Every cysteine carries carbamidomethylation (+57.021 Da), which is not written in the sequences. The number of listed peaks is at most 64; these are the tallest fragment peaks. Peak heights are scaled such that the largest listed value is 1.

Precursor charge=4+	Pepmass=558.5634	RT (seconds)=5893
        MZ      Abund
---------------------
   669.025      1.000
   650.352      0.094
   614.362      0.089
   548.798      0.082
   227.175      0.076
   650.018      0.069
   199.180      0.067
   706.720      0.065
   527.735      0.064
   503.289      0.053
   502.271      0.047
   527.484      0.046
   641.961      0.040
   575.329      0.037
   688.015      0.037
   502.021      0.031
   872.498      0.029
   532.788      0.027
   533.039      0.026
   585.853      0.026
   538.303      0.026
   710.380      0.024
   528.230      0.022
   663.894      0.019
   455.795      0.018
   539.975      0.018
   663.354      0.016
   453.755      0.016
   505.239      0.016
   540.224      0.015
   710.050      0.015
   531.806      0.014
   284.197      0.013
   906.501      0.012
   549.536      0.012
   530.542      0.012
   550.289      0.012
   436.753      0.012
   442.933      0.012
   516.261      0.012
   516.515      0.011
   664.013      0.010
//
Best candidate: LLGPSFSHGPAAADGIIRVQPK - probable, 90%
Modifications: none | Formula: C101H163N29O28 | Explained intensity: 63% | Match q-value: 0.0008 | Species: Mus musculus | Measured neutral mass: 2230.224 Da | Order not shown by the fragments: P4-D14, G15-K22
What each peak is: [(199.180, "a2"), (227.175, "b2"), (284.197, "b3"), (455.795, "y8(2+)"), (502.021, "y20(4+)"), (502.271, "y20(4+) iso1"), (650.018, "y19(3+)"), (650.352, "y19(3+) iso1"), (669.025, "y20(3+)"), (706.720, "y21(3+)")]

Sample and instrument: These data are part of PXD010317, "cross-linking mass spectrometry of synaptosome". The origin of the sample is Mus musculus. The sample: run type: fraction series; strain: C57BL/6; material: hippocampus; extract: synaptosome fraction; treatment: DSSO cross-linking; fraction: SCX fraction 17. Protease: trypsin. The fragmentation method was CID, and the measurements were made on LTQ Orbitrap Elite.